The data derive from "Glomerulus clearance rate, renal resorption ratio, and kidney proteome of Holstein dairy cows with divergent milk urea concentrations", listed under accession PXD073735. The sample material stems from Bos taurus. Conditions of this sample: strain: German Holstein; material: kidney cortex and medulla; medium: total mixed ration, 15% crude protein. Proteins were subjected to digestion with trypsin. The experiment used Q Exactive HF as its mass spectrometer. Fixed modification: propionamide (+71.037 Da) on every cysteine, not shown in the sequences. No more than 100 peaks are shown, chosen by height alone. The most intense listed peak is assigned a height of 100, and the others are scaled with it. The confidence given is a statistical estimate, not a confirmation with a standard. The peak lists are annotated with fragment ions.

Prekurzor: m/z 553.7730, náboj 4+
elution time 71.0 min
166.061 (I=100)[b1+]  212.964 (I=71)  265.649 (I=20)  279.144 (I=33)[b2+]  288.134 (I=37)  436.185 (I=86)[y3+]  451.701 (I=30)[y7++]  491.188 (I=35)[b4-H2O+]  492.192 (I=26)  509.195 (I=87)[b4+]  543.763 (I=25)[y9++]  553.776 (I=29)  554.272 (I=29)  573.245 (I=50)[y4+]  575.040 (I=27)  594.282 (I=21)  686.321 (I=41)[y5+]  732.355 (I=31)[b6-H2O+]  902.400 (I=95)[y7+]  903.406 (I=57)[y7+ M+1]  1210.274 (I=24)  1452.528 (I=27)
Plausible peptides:
- [Formyl]-HLDDLKGTFAALSELHCDK - 0.40
- something unlisted - 0.60
Neutral mass: 2211.063 Da